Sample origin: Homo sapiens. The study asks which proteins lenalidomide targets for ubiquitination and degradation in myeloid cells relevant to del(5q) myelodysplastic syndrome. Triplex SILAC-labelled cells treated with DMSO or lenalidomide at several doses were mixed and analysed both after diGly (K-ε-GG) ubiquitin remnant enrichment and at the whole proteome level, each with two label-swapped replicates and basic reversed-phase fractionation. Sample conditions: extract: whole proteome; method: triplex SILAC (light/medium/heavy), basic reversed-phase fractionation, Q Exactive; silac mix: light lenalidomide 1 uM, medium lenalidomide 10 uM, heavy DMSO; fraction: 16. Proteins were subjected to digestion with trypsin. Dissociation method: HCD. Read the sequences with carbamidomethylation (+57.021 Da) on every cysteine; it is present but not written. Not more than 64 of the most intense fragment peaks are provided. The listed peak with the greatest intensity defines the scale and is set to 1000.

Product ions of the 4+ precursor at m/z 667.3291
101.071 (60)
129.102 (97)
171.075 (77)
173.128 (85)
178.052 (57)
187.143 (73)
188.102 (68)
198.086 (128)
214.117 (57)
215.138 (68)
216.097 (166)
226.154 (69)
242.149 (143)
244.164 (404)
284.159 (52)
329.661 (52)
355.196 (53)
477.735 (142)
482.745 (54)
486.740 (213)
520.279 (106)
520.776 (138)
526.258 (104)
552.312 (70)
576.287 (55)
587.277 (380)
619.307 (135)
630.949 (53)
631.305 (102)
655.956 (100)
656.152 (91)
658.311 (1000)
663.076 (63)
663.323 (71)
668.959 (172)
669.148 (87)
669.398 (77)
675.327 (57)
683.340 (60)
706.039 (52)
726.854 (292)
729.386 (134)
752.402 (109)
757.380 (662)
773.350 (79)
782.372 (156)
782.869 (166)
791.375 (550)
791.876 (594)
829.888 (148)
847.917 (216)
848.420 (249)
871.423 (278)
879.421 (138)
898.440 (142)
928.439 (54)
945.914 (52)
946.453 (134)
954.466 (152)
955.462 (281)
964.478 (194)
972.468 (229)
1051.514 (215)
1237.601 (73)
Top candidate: RLDSDAVNTIESQSVSPDHNKEPK
How sure: confident, 99%
Other contenders: -
Chemical formula: C110H180N34O43
Precursor error: -2.6 ppm
Matched intensity: 82%
Source protein: tRNA dimethylallyltransferase (TRIT1, Q9H3H1)
Protein's organism: Homo sapiens
Precursor neutral mass: 2665.287 Da
Assigned peaks: {"244.164": "y_2 +PK", "752.402": "y_6", "964.478": "y_8 +PD", "482.745": "y_8(2+)", "1051.514": "y_9 +S", "526.258": "y_9(2+)", "1237.601": "y_11 +SV", "619.307": "y_11(2+)", "683.340": "y_12(2+) +Q", "726.854": "y_13(2+) +S", "791.375": "y_14(2+) +E", "847.917": "y_15(2+) +I", "898.440": "y_16(2+) +T", "955.462": "y_17(2+) +N", "587.277": "b_5", "658.311": "b_6 +A", "329.661": "b_6(2+)", "757.380": "b_7 +V", "871.423": "b_8 +N", "972.468": "b_9 +T", "486.740": "b_9(2+)", "129.102": "y_1-18", "226.154": "y_2-18", "355.196": "y_3-18", "242.149": "y_4-18(2+)", "782.372": "y_14-18(2+)", "782.869": "y_14-17(2+)", "946.453": "y_17-18(2+)", "954.466": "b_9-18", "477.735": "b_9-18(2+)", "729.386": "a_7", "663.076": "parent-17(4+)", "187.143": "TI-28 internal", "188.102": "NT-28 internal", "198.086": "NT-18 internal", "214.117": "VN internal", "215.138": "TI internal", "216.097": "NT internal", "284.159": "VSP internal", "101.071": "Q immonium", "663.323": "parent-17(4+) isotope", "791.876": "y_14(2+) isotope", "848.420": "y_15(2+) isotope"}